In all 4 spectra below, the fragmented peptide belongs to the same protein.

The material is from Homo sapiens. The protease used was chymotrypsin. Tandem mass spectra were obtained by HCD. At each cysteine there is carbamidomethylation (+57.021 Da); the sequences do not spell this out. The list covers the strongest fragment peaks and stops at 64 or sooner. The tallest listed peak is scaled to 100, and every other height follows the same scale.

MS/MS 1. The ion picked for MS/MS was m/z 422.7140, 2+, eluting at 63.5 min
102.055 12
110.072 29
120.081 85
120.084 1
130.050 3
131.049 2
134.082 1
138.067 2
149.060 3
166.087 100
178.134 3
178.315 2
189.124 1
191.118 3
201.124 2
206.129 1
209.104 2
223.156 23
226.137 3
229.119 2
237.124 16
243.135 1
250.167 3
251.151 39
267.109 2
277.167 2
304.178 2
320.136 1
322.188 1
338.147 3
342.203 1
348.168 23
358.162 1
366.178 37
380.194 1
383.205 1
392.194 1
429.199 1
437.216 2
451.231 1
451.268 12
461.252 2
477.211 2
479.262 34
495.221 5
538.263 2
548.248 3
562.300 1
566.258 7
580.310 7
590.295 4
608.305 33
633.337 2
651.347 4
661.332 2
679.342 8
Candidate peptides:
  HLDIEAF: firm
Assignments: 102.055 is imm. E, 110.072 is imm. H, 120.081 is imm. F, 166.087 is y1, 201.124 is internal LD-28, 223.156 is a2, 229.119 is internal LD, 237.124 is y2, 243.135 is internal IE, 251.151 is b2, 342.203 is internal LDI, 348.168 is b3-18, 358.162 is internal DIE, 366.178 is b3, 429.199 is internal DIEA, 451.268 is a4, 461.252 is b4-18, 479.262 is b4, 580.310 is a5, 590.295 is b5-18, 608.305 is b5, 651.347 is a6, 661.332 is b6-18, 679.342 is b6

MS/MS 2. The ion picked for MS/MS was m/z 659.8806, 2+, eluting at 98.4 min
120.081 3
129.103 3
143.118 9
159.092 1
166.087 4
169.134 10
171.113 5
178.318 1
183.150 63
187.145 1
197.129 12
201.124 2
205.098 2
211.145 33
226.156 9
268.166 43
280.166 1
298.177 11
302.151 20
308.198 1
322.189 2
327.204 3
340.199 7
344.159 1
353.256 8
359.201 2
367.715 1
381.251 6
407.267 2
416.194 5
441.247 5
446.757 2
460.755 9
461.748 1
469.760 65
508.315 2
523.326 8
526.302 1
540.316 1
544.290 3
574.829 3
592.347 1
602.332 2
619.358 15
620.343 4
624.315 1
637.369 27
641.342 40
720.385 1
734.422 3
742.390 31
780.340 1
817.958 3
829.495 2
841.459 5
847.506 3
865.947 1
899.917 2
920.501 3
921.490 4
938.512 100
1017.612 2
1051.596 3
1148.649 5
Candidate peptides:
  GIPIPVTPKNPW: firm
Assignments: 143.118 is a2, 159.092 is imm. W, 169.134 is internal PV-28, 171.113 is b2, 183.150 is internal IP-28, 197.129 is internal PV, 201.124 is internal VT, 205.098 is y1, 211.145 is internal IP, 226.156 is internal PK, 268.166 is b3, 280.166 is internal PVT-18, 298.177 is internal PVT, 302.151 is y2, 308.198 is internal PIP, 327.204 is internal TPK, 340.199 is internal PKN, 353.256 is a4, 381.251 is b4, 407.267 is internal PIPV, 416.194 is y3, 441.247 is internal TPKN, 460.755 is y8-18^2, 469.760 is y8^2, 508.315 is internal PIPVT, 523.326 is internal PVTPK, 526.302 is y9^2, 544.290 is y4, 574.829 is y10^2, 624.315 is y5-17, 637.369 is internal PVTPKN, 641.342 is y5, 742.390 is y6, 841.459 is y7, 920.501 is y8-18, 921.490 is y8-17, 938.512 is y8, 1017.612 is b10, 1051.596 is y9, 1148.649 is y10

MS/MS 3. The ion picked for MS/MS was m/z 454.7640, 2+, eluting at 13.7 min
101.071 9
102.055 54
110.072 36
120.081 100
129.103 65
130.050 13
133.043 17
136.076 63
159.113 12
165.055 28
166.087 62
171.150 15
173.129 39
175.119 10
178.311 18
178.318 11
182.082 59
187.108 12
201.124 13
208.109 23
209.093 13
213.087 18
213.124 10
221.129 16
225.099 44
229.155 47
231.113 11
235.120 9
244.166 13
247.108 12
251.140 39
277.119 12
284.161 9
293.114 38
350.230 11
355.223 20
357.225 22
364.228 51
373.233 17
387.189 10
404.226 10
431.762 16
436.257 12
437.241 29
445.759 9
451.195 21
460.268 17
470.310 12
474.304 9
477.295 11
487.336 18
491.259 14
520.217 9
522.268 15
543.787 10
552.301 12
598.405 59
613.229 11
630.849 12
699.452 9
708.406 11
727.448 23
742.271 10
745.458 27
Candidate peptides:
  SLRLKEY: firm
Assignments: 102.055 is imm. E, 136.076 is imm. Y, 173.129 is a2, 182.082 is y1, 201.124 is b2, 293.114 is y2-18, 355.223 is b6-18^2, 357.225 is b3, 364.228 is b6^2, 445.759 is parent-18^2, 470.310 is b4, 552.301 is y4, 598.405 is b5, 699.452 is a6, 708.406 is y5, 727.448 is b6

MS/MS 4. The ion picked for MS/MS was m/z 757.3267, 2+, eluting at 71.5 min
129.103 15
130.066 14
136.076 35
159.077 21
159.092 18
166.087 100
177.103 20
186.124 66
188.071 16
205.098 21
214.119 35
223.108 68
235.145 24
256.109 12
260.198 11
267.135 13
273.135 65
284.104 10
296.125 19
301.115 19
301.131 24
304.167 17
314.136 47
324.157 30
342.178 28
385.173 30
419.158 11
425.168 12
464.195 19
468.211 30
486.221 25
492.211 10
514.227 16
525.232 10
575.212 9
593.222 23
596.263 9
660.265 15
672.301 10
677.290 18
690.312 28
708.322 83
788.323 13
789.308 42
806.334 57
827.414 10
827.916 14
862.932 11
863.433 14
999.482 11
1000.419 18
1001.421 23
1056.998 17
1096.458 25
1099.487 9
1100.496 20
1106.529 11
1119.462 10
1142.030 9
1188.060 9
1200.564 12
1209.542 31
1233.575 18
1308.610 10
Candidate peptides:
  NVQGDYEPTDATGF: firm
Assignments: 136.076 is imm. Y, 159.077 is internal TG, 166.087 is y1, 186.124 is a2, 205.098 is y2-18, 214.119 is b2, 223.108 is y2, 296.125 is internal PTD-18, 301.115 is internal QGD, 314.136 is internal PTD, 324.157 is y3, 342.178 is b3, 385.173 is internal PTDA, 486.221 is internal PTDAT, 492.211 is y5-18, 514.227 is b5, 660.265 is b6-17, 677.290 is b6, 690.312 is y7-18, 708.322 is y7, 788.323 is b7-18, 789.308 is b7-17, 806.334 is b7, 1119.462 is b10

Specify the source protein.
Argininosuccinate synthase (ASS1, P00966).

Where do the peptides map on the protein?
GIPIPVTPKNPW (168-179), HLDIEAF (294-300), NVQGDYEPTDATGF (378-391), SLRLKEY (396-402).

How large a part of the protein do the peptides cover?
Covered: 40 of 412 residues = 10%.